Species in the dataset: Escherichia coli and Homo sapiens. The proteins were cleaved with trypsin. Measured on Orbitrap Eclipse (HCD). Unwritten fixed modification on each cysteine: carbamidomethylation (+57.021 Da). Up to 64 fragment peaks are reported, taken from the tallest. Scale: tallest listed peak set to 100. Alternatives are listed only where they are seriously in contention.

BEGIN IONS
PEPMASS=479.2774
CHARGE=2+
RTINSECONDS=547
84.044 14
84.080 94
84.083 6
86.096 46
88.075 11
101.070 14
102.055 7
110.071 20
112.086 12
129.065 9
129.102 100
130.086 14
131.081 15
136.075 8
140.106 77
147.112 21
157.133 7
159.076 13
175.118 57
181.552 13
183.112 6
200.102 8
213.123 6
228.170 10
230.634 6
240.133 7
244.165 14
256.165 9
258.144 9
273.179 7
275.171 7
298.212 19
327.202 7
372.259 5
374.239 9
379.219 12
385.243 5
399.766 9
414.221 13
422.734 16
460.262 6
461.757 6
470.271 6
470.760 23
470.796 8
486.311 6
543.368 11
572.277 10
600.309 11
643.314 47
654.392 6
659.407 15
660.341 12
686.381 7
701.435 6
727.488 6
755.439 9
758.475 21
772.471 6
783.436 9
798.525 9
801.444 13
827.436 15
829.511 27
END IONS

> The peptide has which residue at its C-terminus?
Arginine, i.e. R.

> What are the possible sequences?
LIAAERER, good, 95%

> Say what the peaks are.
175.118 = y1 +R; 460.262 = y3 +RE; 660.341 = y5 +AE; 422.734 = y7^2 +IA; 298.212 = b3 +LIA; 654.392 = b6 +AER; 783.436 = b7 +E; 572.277 = y4-17; 643.314 = y5-17; 827.436 = y7-17; 414.221 = y7-17^2; 755.439 = a7; 470.271 = p-18^2; 470.760 = p-17^2; 256.165 = int. IAA; 84.044 = immonium E-18; 86.096 = immonium L/I; 102.055 = immonium E; 112.086 = immonium R-17

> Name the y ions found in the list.
y1, y3, y5 and y7.

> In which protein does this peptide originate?
E3 ubiquitin-protein ligase CHIP (STUB1, Q9UNE7, Homo sapiens), residues 168 to 175.

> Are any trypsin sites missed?
1, located after R6.